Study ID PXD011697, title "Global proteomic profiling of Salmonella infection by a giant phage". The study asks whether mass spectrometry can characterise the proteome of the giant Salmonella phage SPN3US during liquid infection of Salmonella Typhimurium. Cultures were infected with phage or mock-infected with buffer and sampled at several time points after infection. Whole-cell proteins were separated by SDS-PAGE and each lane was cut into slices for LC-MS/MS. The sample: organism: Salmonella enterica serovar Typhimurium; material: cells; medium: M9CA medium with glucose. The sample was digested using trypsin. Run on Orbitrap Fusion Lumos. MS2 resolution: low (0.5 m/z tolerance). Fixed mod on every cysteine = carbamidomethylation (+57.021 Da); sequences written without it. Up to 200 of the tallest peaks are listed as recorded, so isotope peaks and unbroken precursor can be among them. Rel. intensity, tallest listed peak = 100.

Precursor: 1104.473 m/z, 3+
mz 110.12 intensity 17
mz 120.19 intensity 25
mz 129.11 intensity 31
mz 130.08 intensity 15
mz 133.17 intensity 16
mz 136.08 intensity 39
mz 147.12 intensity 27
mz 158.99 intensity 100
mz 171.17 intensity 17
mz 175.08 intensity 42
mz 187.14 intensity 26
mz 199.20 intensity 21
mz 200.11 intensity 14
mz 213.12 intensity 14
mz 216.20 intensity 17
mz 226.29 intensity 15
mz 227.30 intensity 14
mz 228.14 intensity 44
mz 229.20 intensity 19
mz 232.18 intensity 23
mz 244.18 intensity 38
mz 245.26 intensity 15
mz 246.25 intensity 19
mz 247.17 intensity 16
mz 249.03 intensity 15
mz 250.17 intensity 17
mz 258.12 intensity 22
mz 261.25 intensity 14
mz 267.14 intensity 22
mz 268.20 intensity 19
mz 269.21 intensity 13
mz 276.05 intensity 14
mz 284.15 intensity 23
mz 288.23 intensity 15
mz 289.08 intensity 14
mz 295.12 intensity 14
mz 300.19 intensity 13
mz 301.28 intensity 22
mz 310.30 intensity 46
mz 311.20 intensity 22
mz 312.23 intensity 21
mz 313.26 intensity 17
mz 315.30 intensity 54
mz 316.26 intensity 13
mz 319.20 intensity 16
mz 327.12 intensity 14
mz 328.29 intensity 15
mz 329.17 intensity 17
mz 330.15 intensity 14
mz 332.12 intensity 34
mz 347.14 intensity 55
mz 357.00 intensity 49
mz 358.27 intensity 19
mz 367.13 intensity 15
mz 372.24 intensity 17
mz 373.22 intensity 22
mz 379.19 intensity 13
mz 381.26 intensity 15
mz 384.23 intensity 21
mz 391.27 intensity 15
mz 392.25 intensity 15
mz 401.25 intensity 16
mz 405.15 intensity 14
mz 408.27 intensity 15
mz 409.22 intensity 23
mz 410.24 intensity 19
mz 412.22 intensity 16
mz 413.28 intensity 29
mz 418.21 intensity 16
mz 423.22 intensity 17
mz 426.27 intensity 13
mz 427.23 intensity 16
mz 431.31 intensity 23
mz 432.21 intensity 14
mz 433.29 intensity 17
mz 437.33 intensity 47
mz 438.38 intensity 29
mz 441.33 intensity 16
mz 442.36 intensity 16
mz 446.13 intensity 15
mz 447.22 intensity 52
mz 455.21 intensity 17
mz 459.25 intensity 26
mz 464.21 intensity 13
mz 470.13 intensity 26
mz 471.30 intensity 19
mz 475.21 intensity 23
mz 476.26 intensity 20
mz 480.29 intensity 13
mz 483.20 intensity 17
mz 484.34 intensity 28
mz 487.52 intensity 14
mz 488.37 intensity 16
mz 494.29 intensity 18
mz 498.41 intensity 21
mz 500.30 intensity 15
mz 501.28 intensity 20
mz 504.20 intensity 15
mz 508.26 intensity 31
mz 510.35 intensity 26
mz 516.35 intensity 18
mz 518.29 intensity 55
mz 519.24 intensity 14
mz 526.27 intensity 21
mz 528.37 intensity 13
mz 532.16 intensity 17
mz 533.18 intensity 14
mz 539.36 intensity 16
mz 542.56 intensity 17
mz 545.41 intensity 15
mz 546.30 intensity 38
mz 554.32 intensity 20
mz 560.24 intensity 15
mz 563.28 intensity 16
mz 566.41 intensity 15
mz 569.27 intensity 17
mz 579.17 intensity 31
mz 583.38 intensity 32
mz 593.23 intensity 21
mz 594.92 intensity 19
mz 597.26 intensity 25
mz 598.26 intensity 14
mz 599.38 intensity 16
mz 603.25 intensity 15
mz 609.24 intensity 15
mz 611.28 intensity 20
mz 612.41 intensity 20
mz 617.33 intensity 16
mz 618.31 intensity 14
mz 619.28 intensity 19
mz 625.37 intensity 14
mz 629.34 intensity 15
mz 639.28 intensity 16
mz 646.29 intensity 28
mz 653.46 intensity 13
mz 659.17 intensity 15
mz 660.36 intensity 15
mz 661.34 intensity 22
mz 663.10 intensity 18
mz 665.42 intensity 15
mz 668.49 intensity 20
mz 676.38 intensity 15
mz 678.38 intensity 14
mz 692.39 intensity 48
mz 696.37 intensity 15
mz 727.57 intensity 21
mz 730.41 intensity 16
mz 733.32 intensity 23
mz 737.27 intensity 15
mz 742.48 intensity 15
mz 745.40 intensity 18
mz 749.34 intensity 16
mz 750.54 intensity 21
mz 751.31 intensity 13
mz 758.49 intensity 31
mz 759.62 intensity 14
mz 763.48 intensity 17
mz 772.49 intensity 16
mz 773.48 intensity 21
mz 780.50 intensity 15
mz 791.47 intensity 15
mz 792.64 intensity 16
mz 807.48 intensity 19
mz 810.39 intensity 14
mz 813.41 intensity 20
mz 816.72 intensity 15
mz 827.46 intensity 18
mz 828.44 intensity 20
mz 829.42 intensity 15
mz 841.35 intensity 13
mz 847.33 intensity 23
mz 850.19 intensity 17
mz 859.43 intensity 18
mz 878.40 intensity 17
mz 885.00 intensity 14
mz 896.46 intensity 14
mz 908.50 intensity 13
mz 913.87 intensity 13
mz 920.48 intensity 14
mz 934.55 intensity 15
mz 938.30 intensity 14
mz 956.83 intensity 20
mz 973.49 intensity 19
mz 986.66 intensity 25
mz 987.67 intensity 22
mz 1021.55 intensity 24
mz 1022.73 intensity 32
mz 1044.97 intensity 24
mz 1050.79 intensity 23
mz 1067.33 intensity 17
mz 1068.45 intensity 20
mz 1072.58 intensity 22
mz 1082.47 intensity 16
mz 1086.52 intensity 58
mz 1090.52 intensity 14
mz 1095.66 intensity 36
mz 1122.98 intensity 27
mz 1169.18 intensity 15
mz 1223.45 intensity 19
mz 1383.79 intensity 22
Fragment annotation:
110.12 imm(H)
120.19 imm(F)
129.11 b2
136.08 imm(Y)
147.12 y1
158.99 imm(W)
310.30 y2
315.30 b3
447.22 y3
475.21 b4
518.29 y4
519.24 y4 isotope
546.30 b5
619.28 y5
661.34 b6
733.32 y6
938.30 b8
1067.33 b9
1383.79 y24 2+
Interpretation: AGWCADYNEPTSFLNTMLSDSSMNTAHYK - 50%; or AGWCADYNEPTSFLNTM[+15.9949]LSDSSNNTAHYK isolated at M+1 - 35%
The evidence is split between these peptides.
Measured neutral mass: 3310.397 Da